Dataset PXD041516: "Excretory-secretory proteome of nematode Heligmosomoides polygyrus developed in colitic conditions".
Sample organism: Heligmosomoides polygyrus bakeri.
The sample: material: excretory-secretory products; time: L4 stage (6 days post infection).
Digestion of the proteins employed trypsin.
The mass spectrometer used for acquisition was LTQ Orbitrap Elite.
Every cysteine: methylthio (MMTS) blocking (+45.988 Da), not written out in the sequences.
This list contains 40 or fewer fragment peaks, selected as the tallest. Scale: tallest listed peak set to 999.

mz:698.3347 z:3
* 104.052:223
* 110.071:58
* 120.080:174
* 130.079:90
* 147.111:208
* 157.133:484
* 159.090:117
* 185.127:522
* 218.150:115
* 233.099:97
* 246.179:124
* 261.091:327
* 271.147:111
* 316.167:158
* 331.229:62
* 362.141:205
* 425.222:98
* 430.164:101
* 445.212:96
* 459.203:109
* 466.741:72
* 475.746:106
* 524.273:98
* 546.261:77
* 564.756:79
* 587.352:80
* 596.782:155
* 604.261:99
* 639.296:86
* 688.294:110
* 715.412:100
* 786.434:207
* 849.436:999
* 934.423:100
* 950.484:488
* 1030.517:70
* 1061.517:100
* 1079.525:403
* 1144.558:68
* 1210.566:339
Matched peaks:
147.111  y1 +K
218.150  y2 +A
331.229  y3 +L
587.352  y5 +QQ
715.412  y6 +Q
786.434  y7 +A
1030.517  y9 +DE
1144.558  y10 +N
430.164  b3 +WDQ
120.080  Imm-F
159.090  Imm-W
Proposed peptide: WDQLGTTFNDEAQQQLAK - very high
Molecular formula: C91H137N25O32 | Precursor error: -1.9 ppm | Cleavages seen: 9 of 17 | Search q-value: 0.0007 | Measured neutral mass: 2091.982 Da | Specificity: one end was not made by the enzyme